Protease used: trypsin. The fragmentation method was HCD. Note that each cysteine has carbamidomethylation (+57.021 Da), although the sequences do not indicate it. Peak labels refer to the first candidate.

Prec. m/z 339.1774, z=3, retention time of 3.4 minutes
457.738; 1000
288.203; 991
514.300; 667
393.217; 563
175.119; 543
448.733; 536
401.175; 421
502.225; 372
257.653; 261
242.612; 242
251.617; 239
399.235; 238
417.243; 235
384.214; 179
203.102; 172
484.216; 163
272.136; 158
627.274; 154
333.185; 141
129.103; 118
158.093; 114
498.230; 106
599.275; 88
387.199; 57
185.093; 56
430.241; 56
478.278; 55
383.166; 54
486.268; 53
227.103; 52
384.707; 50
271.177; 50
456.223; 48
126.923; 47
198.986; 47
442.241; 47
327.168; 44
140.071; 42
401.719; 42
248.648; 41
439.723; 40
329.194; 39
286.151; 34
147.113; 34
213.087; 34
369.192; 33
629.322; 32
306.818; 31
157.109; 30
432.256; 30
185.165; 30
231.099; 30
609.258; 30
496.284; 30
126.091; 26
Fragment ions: 157.109 = y1-H2O, 158.093 = y1-NH3, 175.119 = y1, 203.102 = a2, 213.087 = b2-H2O, 227.103 = internal-PE, 231.099 = b2, 242.612 = b4-H2O^2, 248.648 = y4-H2O^2, 251.617 = b4^2, 257.653 = y4^2, 271.177 = y2-NH3, 272.136 = internal-RD, 286.151 = internal-ER, 288.203 = y2, 369.192 = b3-H2O, 383.166 = internal-ERD-H2O, 384.214 = y6-H2O^2, 384.707 = y6-NH3^2, 387.199 = b3, 393.217 = y6^2, 399.235 = y3-H2O, 401.175 = internal-ERD, 417.243 = y3, 448.733 = y7-H2O^2, 457.738 = y7^2, 484.216 = b4-H2O, 496.284 = y4-H2O, 498.230 = internal-ERDP, 502.225 = b4, 514.300 = y4, 599.275 = b5, 629.322 = y5
What it could be:
- TERDPELR, probability 99%
PTMs: none | Intensity explained: 87% | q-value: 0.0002 | Residues the ladder does not order: none